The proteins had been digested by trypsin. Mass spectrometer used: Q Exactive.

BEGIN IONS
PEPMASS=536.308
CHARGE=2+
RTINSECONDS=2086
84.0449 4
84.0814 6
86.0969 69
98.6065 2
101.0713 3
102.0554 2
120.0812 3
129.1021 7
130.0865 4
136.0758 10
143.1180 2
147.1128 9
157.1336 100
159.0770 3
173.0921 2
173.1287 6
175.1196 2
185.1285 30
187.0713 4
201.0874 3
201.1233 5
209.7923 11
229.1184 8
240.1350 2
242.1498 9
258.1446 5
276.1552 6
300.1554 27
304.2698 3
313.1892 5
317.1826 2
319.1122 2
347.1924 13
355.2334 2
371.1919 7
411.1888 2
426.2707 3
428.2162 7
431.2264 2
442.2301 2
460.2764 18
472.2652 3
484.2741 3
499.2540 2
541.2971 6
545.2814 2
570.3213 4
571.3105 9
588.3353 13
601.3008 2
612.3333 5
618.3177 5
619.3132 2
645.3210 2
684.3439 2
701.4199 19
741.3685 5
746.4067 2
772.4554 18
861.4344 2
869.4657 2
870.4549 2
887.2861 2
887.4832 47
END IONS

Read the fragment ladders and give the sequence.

At charge 2+, a precursor m/z of 536.308 gives a neutral mass of 1070.601 Da.

y-ion series, C-terminus onward, starting at 19.018 (water plus a proton):
y1 147.1128: +128.0950 = K
y2 276.1552: +129.0424 = E
y3 347.1924: +71.0372 = A
y4 460.2764: +113.0840 = L/I
y5 588.3353: +128.0589 = Q
y6 701.4199: +113.0846 = L/I
y7 772.4554: +71.0355 = A
y8 887.4832: +115.0278 = D
From the final y ion to the full peptide (MH+): 184.13 = a gap (could be A + L/I, in either order)

The b-ion series, read from the N-terminus, with a start of 1.007 (one proton):
b2 185.1285: +184.1212 = a gap (could be A + L/I, in either order)
b3 300.1554: +115.0269 = D
b4 371.1919: +71.0365 = A
b5 484.2741: +113.0822 = L/I
b6 612.3333: +128.0592 = Q

What the steps support is <gap 184.1212>DALQLAEK; they leave the rest open. L = Leu or Ile.

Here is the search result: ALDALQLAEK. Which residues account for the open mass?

AL accounts for the 184.1212 gap (calc. 184.121).
Its calculated mass is 1070.597 Da, and the precursor gives 1070.601.

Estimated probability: 0.99
Fragment ions: immonium E-H2O 84.0449, immonium K-NH3 84.0814, immonium L/I 86.0969, immonium Q 101.0713, immonium E 102.0554, y1-H2O+ 129.1021, y1-NH3+ 130.0865, y1+ 147.1128, a2+ 157.1336, int. DA-CO 159.0770, int. AE-CO 173.0921, b2+ 185.1285, int. DA 187.0713, int. AE 201.0874, int. LD-CO 201.1233, int. LD 229.1184, int. LQ 242.1498, y2-H2O+ 258.1446, y2+ 276.1552, b3+ 300.1554, int. ALQ 313.1892, y3+ 347.1924, int. LQL 355.2334, b4+ 371.1919, int. ALQL 426.2707, int. DALQ 428.2162, int. QLAE 442.2301, y4+ 460.2764, b5+ 484.2741, y5-H2O+ 570.3213, y5-NH3+ 571.3105, y5+ 588.3353, b6+ 612.3333, y6+ 701.4199, y7+ 772.4554, y8-H2O+ 869.4657, y8-NH3+ 870.4549, y8+ 887.4832